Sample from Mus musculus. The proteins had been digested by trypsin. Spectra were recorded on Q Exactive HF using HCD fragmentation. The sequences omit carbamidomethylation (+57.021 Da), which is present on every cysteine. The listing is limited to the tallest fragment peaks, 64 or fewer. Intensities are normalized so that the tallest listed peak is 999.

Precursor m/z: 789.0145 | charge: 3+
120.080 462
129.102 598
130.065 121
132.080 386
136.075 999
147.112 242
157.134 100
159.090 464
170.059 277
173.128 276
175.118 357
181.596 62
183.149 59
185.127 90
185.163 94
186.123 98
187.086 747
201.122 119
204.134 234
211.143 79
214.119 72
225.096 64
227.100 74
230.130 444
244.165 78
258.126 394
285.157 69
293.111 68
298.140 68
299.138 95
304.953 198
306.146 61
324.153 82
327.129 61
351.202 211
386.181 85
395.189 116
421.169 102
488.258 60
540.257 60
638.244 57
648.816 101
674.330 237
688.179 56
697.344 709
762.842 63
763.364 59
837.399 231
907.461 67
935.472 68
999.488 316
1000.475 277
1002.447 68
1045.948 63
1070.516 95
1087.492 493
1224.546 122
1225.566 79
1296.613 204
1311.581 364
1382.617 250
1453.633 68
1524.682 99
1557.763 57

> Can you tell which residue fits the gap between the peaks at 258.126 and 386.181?
The gap is 128.055, which matches glutamine (Q), residue mass 128.059.

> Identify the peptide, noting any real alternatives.
AWQEYYAAASHSYYWNAQR
Confidence: confident
Could also be: none close

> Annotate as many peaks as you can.
136.08: Y immonium, 159.09: W immonium, 175.12: y1, 214.12: internal-AAA, 225.10: internal-SH, 230.13: a2, 258.13: b2, 293.11: internal-EY, 306.15: internal-YAA, 386.18: b3, 421.17: internal-QEY, 488.26: y4, 674.33: y5, 762.84: y13²⁺, 837.40: y6, 1000.48: y7, 1045.95: y17-NH3²⁺, 1087.49: y8, 1224.55: y9, 1311.58: y10, 1382.62: y11, 1453.63: y12, 1524.68: y13